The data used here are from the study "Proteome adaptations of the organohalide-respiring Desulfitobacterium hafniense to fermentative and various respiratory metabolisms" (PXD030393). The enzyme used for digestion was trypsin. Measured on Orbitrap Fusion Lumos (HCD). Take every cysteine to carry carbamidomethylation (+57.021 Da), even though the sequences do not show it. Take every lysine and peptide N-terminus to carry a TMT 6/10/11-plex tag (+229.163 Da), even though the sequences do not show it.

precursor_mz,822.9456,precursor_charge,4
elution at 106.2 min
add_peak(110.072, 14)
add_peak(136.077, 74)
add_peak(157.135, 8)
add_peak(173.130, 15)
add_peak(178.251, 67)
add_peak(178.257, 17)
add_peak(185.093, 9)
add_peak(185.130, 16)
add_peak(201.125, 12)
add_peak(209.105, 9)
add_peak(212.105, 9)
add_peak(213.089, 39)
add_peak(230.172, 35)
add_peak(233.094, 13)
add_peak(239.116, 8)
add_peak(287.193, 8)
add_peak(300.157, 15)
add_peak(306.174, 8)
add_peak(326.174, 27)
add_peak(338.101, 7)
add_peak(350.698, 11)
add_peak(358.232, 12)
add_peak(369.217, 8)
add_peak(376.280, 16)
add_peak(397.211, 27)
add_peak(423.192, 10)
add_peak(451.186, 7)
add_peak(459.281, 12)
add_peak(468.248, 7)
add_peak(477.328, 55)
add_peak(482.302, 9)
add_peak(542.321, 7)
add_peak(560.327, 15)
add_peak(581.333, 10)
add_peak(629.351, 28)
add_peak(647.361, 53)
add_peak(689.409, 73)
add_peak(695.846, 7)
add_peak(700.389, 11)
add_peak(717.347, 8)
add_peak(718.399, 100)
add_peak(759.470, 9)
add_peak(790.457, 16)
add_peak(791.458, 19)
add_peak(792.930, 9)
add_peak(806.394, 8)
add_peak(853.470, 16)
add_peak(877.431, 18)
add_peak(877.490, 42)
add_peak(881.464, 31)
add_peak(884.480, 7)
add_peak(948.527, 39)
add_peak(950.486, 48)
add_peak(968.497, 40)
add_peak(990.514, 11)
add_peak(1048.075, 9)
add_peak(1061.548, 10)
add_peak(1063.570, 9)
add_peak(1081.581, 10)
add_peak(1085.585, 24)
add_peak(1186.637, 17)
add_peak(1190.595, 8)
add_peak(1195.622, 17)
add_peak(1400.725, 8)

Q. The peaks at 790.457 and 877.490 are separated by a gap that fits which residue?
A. The gap is 87.033, which matches serine (S), residue mass 87.032.

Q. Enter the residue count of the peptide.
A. It has 28 residues.

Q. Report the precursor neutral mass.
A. 3287.753 Da, i.e. (m/z − 1.00728) × 4.

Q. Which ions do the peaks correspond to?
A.
imm H 110.072
imm Y 136.077
int(LA-CO) 157.135
int(SL-CO) 173.130
int(PD-CO) 185.093
int(LA) 185.130
int(SL) 201.125
int(HA) 209.105
int(NP) 212.105
int(PD) 213.089
cleaved tag 230.172
int(TH) 239.116
b1+ 287.193
int(DLA) 300.157
int(PDL) 326.174
b2+ 358.232
y1+ 376.280
int(PDLA) 397.211
int(TSAY) 423.192
b3+ 459.281
y2+ 477.328
b4-H2O+ 542.321
b4+ 560.327
int(PDLAIA) 581.333
b5-H2O+ 629.351
b5+ 647.361
y4+ 689.409
b6-H2O+ 700.389
b6+ 718.399
y5+ 790.457
y13++ 792.930
a7+ 853.470
y6+ 877.490
b7+ 881.464
y7+ 948.527
b8-H2O+ 950.486
b8+ 968.497
b9-H2O+ 1063.570
b9+ 1081.581
y8+ 1085.585
y9+ 1186.637
b10+ 1195.622
y11+ 1400.725

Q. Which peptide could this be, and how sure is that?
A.
- GATTSAYSLNPDLAIAIDVTHASTPDTK 0.99

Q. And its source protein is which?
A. Peptidase M42 family protein (Dhaf_2768, B8FX73), residues 217 to 244.

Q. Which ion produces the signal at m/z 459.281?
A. The signal at m/z 459.281 corresponds to b3+, namely the first 3 residues (GAT), charge 1+.

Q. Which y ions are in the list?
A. y1, y2, y4, y5, y6, y7, y8, y9, y11 and y13.

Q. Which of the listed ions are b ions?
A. b1, b2, b3, b4, b5, b6, b7, b8, b9 and b10.